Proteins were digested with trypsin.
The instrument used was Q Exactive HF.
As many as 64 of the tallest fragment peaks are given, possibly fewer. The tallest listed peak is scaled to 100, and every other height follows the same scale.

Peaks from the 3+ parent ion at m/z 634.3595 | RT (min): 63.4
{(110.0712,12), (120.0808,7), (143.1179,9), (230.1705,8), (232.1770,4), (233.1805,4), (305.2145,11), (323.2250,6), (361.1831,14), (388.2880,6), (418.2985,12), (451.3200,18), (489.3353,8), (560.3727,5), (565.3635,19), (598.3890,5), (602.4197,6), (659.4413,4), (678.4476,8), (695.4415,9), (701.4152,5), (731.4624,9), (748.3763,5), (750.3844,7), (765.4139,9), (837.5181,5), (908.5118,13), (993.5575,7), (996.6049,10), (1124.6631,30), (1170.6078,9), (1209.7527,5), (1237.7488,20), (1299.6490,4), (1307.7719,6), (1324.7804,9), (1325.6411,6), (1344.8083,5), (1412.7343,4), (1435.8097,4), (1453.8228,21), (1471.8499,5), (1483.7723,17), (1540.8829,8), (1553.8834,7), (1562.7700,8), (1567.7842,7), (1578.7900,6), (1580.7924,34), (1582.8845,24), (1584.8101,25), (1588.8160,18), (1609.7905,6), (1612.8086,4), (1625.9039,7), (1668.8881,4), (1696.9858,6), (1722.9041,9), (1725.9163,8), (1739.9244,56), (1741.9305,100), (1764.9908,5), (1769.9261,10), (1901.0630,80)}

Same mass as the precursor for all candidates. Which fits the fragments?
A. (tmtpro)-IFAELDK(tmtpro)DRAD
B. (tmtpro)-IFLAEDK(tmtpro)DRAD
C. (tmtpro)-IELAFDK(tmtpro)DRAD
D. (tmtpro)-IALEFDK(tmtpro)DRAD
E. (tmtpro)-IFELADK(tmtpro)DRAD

D, (tmtpro)-IALEFDK(tmtpro)DRAD. Matching b and y ions: 8 for A, 9 for B, 9 for C, 13 for D and 8 for E.

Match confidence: 99%
Identified fragments: 120.0808 (imm(F)), 305.2145 (tag ion), 361.1831 (y(3)), 418.2985 (b(1)), 489.3353 (b(2)), 602.4197 (b(3)), 731.4624 (b(4)), 908.5118 (y(5)), 993.5575 (b(6)), 1170.6078 (y(7)), 1299.6490 (y(8)), 1412.7343 (y(9)), 1483.7723 (y(10)), 1540.8829 (b(8)), 1696.9858 (b(9)), 1901.0630 (precursor)